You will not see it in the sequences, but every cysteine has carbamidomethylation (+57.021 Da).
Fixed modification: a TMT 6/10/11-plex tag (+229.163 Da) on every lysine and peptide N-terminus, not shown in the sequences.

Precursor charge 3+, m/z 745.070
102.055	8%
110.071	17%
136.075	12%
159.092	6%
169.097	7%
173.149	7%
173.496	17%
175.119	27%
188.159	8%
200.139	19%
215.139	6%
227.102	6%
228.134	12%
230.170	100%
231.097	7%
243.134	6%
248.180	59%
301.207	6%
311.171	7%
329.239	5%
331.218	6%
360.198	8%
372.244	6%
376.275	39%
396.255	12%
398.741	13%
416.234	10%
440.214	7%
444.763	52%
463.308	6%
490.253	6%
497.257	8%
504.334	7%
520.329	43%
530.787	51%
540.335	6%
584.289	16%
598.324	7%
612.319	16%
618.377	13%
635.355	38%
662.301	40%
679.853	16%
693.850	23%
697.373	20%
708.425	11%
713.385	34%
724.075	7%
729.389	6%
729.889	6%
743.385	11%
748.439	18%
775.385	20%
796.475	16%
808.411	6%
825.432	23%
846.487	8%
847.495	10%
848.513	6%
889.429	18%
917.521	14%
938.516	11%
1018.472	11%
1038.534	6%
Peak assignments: y1 +K (376.275); y2 +S (463.308); y3 +G (520.329); y4 +N(+0.98) (635.355); y5 +I (748.439); b1 +A (301.207); b2 +D (416.234); b4²⁺ +KD (444.763); b6²⁺ +GD (530.787); b7²⁺ +Y (612.319); b8²⁺ +Y (693.850); b9²⁺ +V (743.385); immonium Y (136.075); intact tag (230.170)
Possible sequences:
#1 ADKDGDYYVIN(+0.98)GSK [0.99]
Modifications: deamidation on N11; Molecular formula: C91[13C]12H160N19[15N]3O32; Monoisotopic mass: 2232.1883 Da; Intensity explained: 40%; Measured neutral mass: 2232.188 Da

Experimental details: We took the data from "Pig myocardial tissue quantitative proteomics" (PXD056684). Derived from Sus scrofa domesticus. Experimental condition: strain: Large White; material: myocardial tissue. Proteins were digested with trypsin. MS instrument: Orbitrap Fusion | fragmentation: HCD.